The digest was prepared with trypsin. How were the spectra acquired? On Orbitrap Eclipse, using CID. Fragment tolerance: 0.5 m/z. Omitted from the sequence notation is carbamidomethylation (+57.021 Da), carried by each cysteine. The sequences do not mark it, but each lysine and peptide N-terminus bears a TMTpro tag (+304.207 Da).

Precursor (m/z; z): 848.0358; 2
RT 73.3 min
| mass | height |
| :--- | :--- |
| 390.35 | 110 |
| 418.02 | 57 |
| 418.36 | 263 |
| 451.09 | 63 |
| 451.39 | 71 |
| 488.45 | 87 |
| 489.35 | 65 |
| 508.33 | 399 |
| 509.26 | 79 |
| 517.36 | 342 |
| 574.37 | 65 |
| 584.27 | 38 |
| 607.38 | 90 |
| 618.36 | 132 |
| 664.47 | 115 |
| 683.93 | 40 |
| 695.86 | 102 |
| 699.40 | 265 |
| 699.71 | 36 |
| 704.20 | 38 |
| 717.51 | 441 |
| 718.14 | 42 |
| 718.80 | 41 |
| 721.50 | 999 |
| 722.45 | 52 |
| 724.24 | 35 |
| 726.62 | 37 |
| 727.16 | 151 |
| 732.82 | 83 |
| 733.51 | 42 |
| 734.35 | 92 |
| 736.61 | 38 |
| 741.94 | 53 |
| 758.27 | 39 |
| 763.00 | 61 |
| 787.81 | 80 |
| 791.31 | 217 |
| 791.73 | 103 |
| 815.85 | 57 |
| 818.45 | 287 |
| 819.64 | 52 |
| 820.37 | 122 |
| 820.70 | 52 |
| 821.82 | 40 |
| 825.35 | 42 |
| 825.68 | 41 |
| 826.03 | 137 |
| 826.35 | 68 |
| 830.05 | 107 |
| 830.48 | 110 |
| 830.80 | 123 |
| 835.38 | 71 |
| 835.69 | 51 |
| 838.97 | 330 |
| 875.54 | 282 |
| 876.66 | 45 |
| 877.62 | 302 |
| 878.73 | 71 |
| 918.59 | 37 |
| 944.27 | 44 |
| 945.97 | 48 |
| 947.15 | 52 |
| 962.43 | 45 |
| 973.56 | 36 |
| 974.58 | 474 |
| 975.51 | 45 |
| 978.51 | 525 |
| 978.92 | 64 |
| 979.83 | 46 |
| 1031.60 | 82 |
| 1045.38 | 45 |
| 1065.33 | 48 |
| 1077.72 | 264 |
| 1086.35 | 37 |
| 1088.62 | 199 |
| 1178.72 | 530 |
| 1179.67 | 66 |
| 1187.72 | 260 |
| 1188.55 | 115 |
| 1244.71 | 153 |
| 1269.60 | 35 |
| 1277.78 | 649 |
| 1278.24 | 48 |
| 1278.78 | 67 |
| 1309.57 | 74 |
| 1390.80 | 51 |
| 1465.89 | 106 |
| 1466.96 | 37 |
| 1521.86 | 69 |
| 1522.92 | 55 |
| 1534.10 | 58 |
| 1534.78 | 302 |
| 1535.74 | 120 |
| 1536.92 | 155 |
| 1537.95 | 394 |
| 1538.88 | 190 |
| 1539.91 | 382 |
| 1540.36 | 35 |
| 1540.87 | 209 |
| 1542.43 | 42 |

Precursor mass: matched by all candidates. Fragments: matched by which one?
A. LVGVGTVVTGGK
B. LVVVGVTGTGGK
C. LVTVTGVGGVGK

Answer: C
Match counts for b and y ions: 9 for A, 8 for B and 23 for C.

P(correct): 99%
Fragment matches: 390.35 (a1) | 418.36 (b1) | 451.39 (y1) | 508.33 (y2) | 509.26 (y2 13C) | 517.36 (b2) | 607.38 (y3) | 618.36 (b3) | 664.47 (y4) | 699.40 (b4-H2O) | 717.51 (b4) | 721.50 (y5) | 722.45 (y5 13C) | 818.45 (b5) | 819.64 (b5 13C) | 820.37 (y6) | 838.97 (prec-H2O^2) | 875.54 (b6) | 876.66 (b6 13C) | 877.62 (y7) | 878.73 (y7 13C) | 974.58 (b7) | 975.51 (b7 13C) | 978.51 (y8) | 1031.60 (b8) | 1077.72 (y9) | 1088.62 (b9) | 1178.72 (y10) | 1179.67 (y10 13C) | 1187.72 (b10) | 1188.55 (b10 13C) | 1244.71 (b11) | 1277.78 (y11)